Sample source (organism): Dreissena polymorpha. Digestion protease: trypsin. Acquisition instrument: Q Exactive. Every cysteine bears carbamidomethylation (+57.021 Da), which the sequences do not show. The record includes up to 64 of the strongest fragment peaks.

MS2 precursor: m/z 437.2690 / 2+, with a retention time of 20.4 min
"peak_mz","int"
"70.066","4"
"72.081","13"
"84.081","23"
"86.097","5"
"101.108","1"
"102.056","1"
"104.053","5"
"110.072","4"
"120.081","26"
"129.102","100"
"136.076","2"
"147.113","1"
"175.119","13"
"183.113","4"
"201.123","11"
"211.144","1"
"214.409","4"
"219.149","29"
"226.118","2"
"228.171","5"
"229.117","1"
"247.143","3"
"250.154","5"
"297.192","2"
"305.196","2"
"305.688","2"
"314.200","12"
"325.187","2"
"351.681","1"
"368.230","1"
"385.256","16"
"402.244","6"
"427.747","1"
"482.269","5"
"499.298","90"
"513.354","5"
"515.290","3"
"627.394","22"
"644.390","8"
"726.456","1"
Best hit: FVKPGAVR (secure, 98%)
Modifications: none
Formula: C41H68N12O9
Theoretical neutral mass: 872.5232 Da
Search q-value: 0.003
Residues whose order the peaks leave open: G5-V7
Fragment annotation:
y5: 499.298
a2: 219.149
imm. F: 120.081
imm. K-NH3: 84.081
y6: 627.394
y1: 175.119
imm. V: 72.081
y6++: 314.200
y4: 402.244
y5-NH3: 482.269
internal VK: 228.171
y5++: 250.154
imm. P: 70.066
b2: 247.143
internal PGA: 226.118
y6-NH3++: 305.688
internal PGAV: 325.187
y7: 726.456
imm. K: 101.108